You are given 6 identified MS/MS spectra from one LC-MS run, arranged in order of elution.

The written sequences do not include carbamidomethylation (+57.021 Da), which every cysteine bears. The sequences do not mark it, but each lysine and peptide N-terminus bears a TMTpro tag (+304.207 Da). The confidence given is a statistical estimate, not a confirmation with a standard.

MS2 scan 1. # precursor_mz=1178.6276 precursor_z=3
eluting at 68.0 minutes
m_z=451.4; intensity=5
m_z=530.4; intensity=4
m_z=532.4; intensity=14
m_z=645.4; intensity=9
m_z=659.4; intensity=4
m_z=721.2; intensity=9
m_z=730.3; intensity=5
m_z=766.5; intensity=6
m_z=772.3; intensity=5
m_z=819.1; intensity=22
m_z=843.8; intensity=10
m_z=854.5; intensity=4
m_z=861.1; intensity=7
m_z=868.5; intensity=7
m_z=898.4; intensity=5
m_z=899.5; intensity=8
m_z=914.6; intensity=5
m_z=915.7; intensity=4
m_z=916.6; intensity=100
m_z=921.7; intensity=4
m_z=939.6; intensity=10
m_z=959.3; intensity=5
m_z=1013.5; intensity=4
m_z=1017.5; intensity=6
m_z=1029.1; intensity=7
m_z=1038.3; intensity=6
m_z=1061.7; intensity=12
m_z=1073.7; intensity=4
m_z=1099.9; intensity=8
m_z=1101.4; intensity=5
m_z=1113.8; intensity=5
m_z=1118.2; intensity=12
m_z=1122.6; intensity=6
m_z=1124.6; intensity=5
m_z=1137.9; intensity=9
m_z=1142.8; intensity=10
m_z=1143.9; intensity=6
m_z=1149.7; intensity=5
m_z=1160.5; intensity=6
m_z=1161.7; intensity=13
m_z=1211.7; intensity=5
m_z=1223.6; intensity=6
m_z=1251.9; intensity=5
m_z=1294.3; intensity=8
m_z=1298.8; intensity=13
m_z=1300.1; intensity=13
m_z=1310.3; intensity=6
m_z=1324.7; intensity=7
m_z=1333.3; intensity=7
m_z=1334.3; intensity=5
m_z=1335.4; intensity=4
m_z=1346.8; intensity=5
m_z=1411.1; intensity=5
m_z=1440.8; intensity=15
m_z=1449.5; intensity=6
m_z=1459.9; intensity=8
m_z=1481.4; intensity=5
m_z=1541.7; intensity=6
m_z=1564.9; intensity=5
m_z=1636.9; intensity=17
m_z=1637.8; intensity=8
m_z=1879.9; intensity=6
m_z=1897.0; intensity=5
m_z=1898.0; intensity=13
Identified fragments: y1 +K = 451.4; y5 = 868.5; y6 +A = 939.6; y8 +GQ = 1124.6; y9 +S = 1211.7; y10 +S = 1298.8; y12 +AA = 1440.8; y12 2+ = 721.2; y14 +PV = 1636.9; y14 2+ = 819.1; y15 2+ +A = 854.5; y26 2+ = 1310.3; b4 = 659.4; b6 +LA = 843.8; b7 +A = 914.6; b15 = 1564.9; b19 = 1897.0; b23 2+ = 1118.2; b24 2+ +S = 1161.7; b28 2+ = 1333.3; b32 2+ = 1541.7; y22-NH3 2+ = 1142.8; b14-H2O = 1459.9; b17-H2O 2+ = 861.1; b22-H2O 2+ = 1073.7; y14 13C = 1637.8
Best candidate: VLAALAASSGSSSASSSSAPVAASSGQATTQSK with an M+1 precursor (0.90)

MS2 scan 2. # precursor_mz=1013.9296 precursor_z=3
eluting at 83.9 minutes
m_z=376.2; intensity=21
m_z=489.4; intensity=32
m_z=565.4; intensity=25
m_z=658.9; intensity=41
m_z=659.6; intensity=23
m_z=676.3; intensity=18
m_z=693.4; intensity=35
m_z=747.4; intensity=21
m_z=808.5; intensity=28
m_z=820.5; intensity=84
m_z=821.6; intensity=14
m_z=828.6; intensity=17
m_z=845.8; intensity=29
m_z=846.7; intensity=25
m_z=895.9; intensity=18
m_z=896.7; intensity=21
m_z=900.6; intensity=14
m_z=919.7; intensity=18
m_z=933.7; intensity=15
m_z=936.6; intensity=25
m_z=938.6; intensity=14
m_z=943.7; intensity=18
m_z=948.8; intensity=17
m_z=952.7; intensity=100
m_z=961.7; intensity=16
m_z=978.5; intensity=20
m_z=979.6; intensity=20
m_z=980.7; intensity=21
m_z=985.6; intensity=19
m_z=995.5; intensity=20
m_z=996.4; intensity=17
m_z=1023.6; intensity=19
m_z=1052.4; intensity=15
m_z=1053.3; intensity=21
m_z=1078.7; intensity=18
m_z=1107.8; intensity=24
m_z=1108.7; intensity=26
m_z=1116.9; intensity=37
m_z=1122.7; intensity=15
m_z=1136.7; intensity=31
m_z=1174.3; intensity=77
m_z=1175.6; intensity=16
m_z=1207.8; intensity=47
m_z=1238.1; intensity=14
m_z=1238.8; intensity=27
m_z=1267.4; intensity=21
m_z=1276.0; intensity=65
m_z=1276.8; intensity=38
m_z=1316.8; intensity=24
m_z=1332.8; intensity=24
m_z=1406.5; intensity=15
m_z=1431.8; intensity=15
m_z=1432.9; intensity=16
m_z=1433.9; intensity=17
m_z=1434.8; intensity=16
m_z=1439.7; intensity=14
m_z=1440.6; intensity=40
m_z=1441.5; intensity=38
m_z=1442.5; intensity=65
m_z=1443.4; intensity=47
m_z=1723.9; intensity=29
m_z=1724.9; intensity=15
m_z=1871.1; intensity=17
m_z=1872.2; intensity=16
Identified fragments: y3 +GGK = 565.4; y4 +Q = 693.4; y5 +N[Deamidated] = 808.5; y6 +Q = 936.6; y7 +S = 1023.6; y8 +L = 1136.7; y10 2+ +TL = 676.3; y13 +PFE = 1723.9; y14 2+ +K = 1078.7; y18 2+ = 1276.0; y19 2+ +L = 1332.8; b1 +A = 376.2; b2 +L = 489.4; b7 = 1316.8; b7 2+ = 658.9; b10 2+ +PFE = 845.8; b11 2+ +T = 895.9; b12 2+ +L = 952.7; b15 2+ +LSQ = 1116.9; b16 2+ +N[Deamidated] = 1174.3; b17 2+ +Q = 1238.1; b12-H2O 2+ = 943.7; b15-H2O 2+ = 1107.8; y13 13C = 1724.9
Best candidate: ALPGQLKPFETLLSQN[Deamidated]QGGK (0.98)

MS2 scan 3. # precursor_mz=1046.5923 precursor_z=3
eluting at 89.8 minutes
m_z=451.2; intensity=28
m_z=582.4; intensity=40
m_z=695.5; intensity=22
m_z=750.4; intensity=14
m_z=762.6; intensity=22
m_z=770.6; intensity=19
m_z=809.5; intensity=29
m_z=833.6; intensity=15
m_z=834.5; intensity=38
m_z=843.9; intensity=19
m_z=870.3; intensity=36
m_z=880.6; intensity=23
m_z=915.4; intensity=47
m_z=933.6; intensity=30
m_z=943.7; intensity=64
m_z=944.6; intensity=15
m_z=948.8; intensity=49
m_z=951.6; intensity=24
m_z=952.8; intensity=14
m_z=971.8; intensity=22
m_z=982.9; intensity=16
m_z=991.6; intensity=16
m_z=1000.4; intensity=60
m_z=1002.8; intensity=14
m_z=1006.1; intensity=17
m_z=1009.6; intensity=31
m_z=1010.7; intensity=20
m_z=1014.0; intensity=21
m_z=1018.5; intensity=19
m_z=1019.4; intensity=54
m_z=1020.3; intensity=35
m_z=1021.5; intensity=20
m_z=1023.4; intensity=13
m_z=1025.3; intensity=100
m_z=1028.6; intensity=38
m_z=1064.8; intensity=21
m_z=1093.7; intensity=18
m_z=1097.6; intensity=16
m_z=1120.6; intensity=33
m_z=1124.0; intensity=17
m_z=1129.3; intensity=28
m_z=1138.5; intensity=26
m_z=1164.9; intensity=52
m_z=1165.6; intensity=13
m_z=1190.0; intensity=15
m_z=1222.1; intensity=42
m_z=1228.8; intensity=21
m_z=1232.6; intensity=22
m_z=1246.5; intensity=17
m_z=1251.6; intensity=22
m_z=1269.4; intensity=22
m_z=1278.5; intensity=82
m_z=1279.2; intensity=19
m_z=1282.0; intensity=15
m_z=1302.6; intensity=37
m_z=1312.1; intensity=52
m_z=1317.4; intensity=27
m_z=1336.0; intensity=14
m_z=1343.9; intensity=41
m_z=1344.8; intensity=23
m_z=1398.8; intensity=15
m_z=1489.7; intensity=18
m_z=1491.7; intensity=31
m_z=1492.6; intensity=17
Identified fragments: y1 +K = 451.2; y2 +M = 582.4; y3 +L = 695.5; y4 +N = 809.5; y5 +A = 880.6; y6 +E = 1009.6; y7 +E = 1138.5; y8 +L = 1251.6; y9 +F = 1398.8; y17 2+ = 1093.7; b3 +TLK = 951.6; b9 2+ = 770.6; b10 2+ +Q = 834.5; b11 2+ +A = 870.3; b12 2+ +F = 943.7; b13 2+ +L = 1000.4; b14 2+ +E = 1064.8; b15 2+ +E = 1129.3; b16 2+ +A = 1164.9; b17 2+ +N = 1222.1; b18 2+ +L = 1278.5; b19 2+ +M = 1343.9; b3-H2O = 933.6; b18-H2O 2+ = 1269.4; b3 13C = 952.8; y6 13C = 1010.7
Best candidate: TLKPGTM[Oxidation]SVQAFLEEANLMK with an M+1 precursor (0.98)

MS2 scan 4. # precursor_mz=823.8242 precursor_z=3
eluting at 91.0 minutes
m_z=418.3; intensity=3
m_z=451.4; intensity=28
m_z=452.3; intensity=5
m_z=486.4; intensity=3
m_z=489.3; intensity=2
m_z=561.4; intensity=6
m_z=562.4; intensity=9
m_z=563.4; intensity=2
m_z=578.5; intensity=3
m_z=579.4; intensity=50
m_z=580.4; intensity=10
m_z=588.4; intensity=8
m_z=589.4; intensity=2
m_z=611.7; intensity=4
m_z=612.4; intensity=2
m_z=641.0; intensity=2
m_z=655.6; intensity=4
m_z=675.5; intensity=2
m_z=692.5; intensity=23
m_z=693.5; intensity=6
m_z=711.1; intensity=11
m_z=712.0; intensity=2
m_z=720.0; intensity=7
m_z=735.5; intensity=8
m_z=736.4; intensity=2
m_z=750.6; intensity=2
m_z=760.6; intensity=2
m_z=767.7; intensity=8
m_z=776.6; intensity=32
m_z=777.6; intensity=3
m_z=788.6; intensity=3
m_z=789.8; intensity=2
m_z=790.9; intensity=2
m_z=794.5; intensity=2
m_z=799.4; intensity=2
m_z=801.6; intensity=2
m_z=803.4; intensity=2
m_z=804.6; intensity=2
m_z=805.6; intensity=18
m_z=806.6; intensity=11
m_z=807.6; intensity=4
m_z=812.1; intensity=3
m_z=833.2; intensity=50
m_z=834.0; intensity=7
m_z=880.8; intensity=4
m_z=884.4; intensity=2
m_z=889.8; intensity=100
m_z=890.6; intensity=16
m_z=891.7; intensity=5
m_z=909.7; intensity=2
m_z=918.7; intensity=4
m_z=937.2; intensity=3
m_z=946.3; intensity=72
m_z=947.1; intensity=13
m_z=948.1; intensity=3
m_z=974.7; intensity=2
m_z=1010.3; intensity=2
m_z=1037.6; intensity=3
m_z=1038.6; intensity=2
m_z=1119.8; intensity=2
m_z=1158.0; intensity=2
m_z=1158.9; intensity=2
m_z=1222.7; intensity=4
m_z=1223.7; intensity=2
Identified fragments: y1 +K = 451.4; y2 +Q = 579.4; y3 +L = 692.5; y4 +L = 805.6; y5 +I = 918.7; b1 +L = 418.3; b2 +A = 489.3; b3 +V = 588.4; b4 +F = 735.5; b6 +SS = 909.7; b7 +Q = 1037.6; b9 +GQ = 1222.7; b12 2+ +SEL = 776.6; b13 2+ +I = 833.2; b14 2+ +L = 889.8; b15 2+ +L = 946.3; y2-H2O = 561.4; y2-NH3 = 562.4; y3-NH3 = 675.5; b11-H2O 2+ = 711.1; y1 13C = 452.3; y2-NH3 13C = 563.4; y2 13C = 580.4; b3 13C = 589.4; y3 13C = 693.5; b4 13C = 736.4; y4 13C = 806.6; b7 13C = 1038.6; b9 13C = 1223.7
Best candidate: LAVFSSQGQSELILLQK (0.99)

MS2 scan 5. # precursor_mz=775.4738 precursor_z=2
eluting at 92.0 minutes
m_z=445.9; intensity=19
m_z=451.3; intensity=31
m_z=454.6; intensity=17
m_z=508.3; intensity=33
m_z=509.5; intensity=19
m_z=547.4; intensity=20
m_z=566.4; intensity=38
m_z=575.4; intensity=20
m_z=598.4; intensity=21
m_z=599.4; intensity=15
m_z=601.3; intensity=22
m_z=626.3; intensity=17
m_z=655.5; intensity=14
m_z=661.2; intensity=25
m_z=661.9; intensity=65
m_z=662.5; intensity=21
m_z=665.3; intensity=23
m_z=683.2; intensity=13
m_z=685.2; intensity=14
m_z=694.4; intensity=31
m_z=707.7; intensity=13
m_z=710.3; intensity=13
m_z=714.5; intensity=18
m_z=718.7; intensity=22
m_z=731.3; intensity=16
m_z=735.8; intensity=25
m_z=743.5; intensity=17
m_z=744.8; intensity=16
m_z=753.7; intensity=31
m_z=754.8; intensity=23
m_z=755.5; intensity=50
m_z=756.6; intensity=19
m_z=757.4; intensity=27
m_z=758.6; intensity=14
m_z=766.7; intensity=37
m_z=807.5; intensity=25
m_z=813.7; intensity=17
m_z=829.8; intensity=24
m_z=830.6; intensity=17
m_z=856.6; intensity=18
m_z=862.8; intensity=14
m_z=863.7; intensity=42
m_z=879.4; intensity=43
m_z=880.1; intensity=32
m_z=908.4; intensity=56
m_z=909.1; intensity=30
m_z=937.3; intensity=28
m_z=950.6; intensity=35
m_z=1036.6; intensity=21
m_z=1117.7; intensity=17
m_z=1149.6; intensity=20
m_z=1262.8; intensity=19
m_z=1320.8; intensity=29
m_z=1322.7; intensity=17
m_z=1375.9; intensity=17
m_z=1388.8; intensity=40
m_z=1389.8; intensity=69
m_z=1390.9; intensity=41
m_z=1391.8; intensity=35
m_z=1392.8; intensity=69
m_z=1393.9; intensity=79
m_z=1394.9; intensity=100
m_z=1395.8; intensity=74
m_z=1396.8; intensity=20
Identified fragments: y6 = 743.5; y7 +L = 856.6; y9 +NF = 1117.7; b3 +GAN = 547.4; b4 +F = 694.4; b5 +L = 807.5; b6 +T = 908.4; b7 +Q = 1036.6; b8 +I = 1149.6; b9 +L = 1262.8; b10 +L = 1375.9; parent-H2O 2+ = 766.7
Best candidate: GANFLTQILLR (0.90)

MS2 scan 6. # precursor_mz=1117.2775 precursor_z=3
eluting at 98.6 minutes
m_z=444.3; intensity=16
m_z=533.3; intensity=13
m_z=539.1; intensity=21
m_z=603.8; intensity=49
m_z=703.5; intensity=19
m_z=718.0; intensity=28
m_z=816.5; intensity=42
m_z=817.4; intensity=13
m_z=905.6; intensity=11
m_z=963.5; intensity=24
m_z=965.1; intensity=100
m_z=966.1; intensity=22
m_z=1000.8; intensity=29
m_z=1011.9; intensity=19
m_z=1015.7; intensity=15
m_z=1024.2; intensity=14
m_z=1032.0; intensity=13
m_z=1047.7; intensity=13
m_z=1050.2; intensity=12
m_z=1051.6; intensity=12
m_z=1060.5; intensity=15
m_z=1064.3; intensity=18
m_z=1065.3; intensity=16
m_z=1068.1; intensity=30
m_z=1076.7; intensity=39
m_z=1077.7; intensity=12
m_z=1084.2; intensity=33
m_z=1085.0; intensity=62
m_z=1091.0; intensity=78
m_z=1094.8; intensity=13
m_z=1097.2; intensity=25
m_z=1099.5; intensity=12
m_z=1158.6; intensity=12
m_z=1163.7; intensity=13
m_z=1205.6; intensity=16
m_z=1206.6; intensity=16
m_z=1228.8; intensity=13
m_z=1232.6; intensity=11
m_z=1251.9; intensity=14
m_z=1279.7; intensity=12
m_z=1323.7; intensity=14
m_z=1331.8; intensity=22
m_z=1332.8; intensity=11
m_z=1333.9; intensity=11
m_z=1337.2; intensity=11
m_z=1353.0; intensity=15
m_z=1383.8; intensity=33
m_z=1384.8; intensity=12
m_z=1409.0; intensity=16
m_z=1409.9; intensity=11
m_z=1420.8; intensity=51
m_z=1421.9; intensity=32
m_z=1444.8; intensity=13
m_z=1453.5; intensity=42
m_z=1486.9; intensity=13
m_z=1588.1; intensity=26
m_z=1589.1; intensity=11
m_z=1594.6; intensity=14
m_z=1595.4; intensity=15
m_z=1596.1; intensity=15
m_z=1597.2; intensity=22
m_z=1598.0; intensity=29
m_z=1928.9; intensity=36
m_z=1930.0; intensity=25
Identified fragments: y4 = 444.3; y8 = 1206.6; y8 2+ = 603.8; y10 2+ +LD = 718.0; y16 = 1928.9; y16 2+ = 965.1; y17 2+ +A = 1000.8; y18 2+ +V = 1050.2; y23 2+ = 1323.7; y25 2+ +LG = 1409.0; b2 +LD = 533.3; b4 +LG = 703.5; b6 +IF = 963.5; b7 +I = 1076.7; b8 +S = 1163.7; b11 +SVA = 1420.8; b23 2+ = 1453.5; b26 2+ +PGD = 1588.1; b9-H2O = 1232.6; b10-H2O = 1331.8; b5 or b14 2+ = 816.5; b23-NH3 2+ or b23-H2O 2+ = 1444.8; b7 13C = 1077.7; b10-H2O 13C = 1332.8; b11 13C = 1421.9; y16 13C = 1930.0
Best candidate: LDLGIFISSVAPGGPADLDGCLKPGDR with an M+1 precursor (0.99)

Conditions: The sample material stems from Homo sapiens. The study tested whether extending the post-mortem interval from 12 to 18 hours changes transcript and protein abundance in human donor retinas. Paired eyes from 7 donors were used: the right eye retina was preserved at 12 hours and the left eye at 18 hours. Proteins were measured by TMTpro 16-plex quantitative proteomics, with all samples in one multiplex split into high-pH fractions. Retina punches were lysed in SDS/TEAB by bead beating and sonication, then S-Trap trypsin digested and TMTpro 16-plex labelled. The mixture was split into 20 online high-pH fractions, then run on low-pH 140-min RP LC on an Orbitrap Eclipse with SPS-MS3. The sample: material: retina (macular punch inferior to fovea); mixed in multiplex: post-mortem interval 12 h and 18 h, 7 donors; fraction: high pH fraction 34% acetonitrile. The peptides come from proteins digested with trypsin. Instrument: Orbitrap Eclipse, CID. Fragments were measured at unit resolution, so match them within 0.5 m/z.